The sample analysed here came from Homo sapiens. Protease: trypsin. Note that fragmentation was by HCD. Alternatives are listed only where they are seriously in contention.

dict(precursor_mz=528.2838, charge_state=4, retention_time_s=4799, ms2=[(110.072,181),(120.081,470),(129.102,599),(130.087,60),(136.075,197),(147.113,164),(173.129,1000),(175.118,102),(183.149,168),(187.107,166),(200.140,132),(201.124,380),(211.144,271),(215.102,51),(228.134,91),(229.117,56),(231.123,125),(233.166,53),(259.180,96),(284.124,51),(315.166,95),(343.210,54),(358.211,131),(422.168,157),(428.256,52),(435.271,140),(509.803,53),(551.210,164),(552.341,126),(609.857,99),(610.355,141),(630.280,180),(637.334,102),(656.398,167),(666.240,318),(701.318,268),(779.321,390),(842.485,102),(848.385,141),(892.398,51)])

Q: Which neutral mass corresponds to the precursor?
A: 2109.106 Da = 4 × (m/z − 1.00728).

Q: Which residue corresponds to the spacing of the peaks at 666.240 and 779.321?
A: Between the peaks lies a gap of 113.081, matching leucine or isoleucine (L/I), for which the residue mass is 113.084.

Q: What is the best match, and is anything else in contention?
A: SLNLKHIKHFILDEC[+57.0215]DK (confidence 99%)

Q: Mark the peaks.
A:
imm. H: 110.072
imm. F: 120.081
y1-H2O: 129.102
y1-NH3: 130.087
y1: 147.113
a2: 173.129
internal LN-CO: 200.140
b2: 201.124
internal LN: 228.134
internal LD: 229.117
b3: 315.166
y3: 422.168
b4: 428.256
y4: 551.210
b10++: 609.857
b10++ M+1: 610.355
y15+++: 637.334
y5: 666.240
y6: 779.321
y7: 892.398

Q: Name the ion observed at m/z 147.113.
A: The signal at m/z 147.113 corresponds to y1, namely the last residue (K), charge 1+.

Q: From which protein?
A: Spliceosome RNA helicase DDX39B (DDX39B, Q13838), residues 184 to 200.

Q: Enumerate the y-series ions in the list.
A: y1, y3, y4, y5, y6, y7 and y15.